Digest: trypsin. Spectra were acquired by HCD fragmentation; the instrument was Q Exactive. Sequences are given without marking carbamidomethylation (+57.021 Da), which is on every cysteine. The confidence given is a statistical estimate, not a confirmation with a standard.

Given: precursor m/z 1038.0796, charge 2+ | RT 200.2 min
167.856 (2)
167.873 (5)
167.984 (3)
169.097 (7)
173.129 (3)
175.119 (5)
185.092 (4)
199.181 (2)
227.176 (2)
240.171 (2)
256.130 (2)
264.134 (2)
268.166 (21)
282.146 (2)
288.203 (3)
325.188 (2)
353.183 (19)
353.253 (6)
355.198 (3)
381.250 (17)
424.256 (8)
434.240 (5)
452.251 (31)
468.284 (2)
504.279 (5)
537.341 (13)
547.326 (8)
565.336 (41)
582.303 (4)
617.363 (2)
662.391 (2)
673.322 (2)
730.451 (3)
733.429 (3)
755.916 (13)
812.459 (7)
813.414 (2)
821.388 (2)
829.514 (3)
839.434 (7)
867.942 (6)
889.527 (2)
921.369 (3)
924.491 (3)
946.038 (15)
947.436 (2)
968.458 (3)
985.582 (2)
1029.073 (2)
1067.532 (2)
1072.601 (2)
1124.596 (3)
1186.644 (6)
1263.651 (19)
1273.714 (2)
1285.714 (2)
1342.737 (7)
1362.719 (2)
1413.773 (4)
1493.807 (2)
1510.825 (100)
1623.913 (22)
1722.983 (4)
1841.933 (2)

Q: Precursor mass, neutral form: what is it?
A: Multiplying (m/z − 1.00728) by 2 gives a neutral mass of 2074.145 Da.

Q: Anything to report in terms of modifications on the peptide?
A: No, nothing to report.

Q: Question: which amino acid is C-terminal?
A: R = arginine.

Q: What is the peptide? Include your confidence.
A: PSPAVLPAGVNQDVLLSELR (confidence 0.99)

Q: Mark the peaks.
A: 169.097 internal PA | 175.119 y1 | 185.092 b2 | 199.181 internal LL-CO | 227.176 internal LL | 256.130 internal SPA | 264.134 b3-H2O | 268.166 internal PAV | 282.146 b3 | 288.203 y2 | 325.188 a4 | 353.183 b4 | 355.198 internal SPAV | 381.250 internal PAVL | 424.256 a5 | 434.240 b5-H2O | 452.251 b5 | 504.279 y4 | 537.341 a6 | 547.326 b6-H2O | 565.336 b6 | 617.363 y5 | 662.391 b7 | 730.451 y6 | 733.429 b8 | 755.916 y14²⁺ | 812.459 y15²⁺ | 829.514 y7 | 946.038 y18²⁺ | 1029.073 p-H2O²⁺ | 1072.601 y9 | 1186.644 y10 | 1285.714 y11 | 1342.737 y12 | 1413.773 y13 | 1493.807 y14-NH3 | 1510.825 y14 | 1623.913 y15 | 1722.983 y16

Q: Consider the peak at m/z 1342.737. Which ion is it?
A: The ion y12 accounts for m/z 1342.737: the last 12 residues (GVNQDVLLSELR), charge 1+.

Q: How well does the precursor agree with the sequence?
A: Theoretical m/z 1038.0784; mass error +1.2 ppm.

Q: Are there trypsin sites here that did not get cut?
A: No.